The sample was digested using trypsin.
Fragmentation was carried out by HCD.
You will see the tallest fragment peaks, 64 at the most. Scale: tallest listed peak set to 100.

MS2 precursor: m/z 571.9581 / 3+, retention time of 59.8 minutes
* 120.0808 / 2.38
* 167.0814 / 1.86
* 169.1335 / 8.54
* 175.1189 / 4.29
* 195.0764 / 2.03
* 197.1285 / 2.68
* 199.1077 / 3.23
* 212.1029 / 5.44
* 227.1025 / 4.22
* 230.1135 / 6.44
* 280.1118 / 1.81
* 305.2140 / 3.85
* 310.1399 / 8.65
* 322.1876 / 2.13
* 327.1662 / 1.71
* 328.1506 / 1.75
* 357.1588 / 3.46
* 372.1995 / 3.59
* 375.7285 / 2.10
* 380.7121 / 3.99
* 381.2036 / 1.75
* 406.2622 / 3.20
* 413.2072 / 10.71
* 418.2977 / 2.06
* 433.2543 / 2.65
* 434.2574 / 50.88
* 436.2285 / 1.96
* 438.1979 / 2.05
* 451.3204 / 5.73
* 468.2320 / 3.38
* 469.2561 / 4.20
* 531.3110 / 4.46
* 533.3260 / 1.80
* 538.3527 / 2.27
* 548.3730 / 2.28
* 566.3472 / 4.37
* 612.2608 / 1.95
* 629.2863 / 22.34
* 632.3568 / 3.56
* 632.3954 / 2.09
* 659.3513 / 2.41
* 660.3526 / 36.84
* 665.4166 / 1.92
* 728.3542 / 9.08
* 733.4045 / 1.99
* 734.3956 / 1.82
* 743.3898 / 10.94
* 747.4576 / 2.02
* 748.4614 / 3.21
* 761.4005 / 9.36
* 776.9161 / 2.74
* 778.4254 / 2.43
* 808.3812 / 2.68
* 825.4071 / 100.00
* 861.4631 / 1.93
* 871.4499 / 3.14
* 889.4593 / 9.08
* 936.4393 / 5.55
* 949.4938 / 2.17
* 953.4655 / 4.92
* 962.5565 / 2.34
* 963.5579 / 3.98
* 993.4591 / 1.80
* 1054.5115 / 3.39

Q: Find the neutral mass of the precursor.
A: 1712.852 Da. Working: subtract the proton mass 1.00728 from the m/z, then multiply by 3.

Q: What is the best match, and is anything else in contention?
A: [TMTpro]-EPETQPVC[Carbamidomethyl]FFR 0.99

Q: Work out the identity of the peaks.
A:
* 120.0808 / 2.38 imm F
* 167.0814 / 1.86 none
* 169.1335 / 8.54 PV-28 internal
* 175.1189 / 4.29 y1
* 195.0764 / 2.03 none
* 197.1285 / 2.68 PV internal
* 199.1077 / 3.23 PE-28 internal
* 212.1029 / 5.44 TQ-18 internal
* 227.1025 / 4.22 PE internal
* 230.1135 / 6.44 TQ internal
* 280.1118 / 1.81 none
* 305.2140 / 3.85 tag ion
* 310.1399 / 8.65 PET-18 internal
* 322.1876 / 2.13 y2
* 327.1662 / 1.71 TQP internal
* 328.1506 / 1.75 PET internal
* 357.1588 / 3.46 PVC[Carbamidomethyl] internal
* 372.1995 / 3.59 none
* 375.7285 / 2.10 none
* 380.7121 / 3.99 none
* 381.2036 / 1.75 none
* 406.2622 / 3.20 a1
* 413.2072 / 10.71 y6^2
* 418.2977 / 2.06 none
* 433.2543 / 2.65 none
* 434.2574 / 50.88 b1
* 436.2285 / 1.96 none
* 438.1979 / 2.05 none
* 451.3204 / 5.73 none
* 468.2320 / 3.38 none
* 469.2561 / 4.20 y3
* 531.3110 / 4.46 b2
* 533.3260 / 1.80 none
* 538.3527 / 2.27 none
* 548.3730 / 2.28 none
* 566.3472 / 4.37 none
* 612.2608 / 1.95 y4-17
* 629.2863 / 22.34 y4
* 632.3568 / 3.56 a3
* 632.3954 / 2.09 none
* 659.3513 / 2.41 none
* 660.3526 / 36.84 b3
* 665.4166 / 1.92 none
* 728.3542 / 9.08 y5
* 733.4045 / 1.99 a4
* 734.3956 / 1.82 none
* 743.3898 / 10.94 b4-18
* 747.4576 / 2.02 none
* 748.4614 / 3.21 none
* 761.4005 / 9.36 b4
* 776.9161 / 2.74 none
* 778.4254 / 2.43 none
* 808.3812 / 2.68 y6-17
* 825.4071 / 100.00 y6
* 861.4631 / 1.93 a5
* 871.4499 / 3.14 b5-18
* 889.4593 / 9.08 b5
* 936.4393 / 5.55 y7-17
* 949.4938 / 2.17 none
* 953.4655 / 4.92 y7
* 962.5565 / 2.34 none
* 963.5579 / 3.98 none
* 993.4591 / 1.80 none
* 1054.5115 / 3.39 y8

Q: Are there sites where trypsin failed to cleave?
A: No site was missed.

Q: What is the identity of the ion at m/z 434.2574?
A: Ion: b1. m/z: 434.2574. Corresponds to the first residue (E), charge 1+.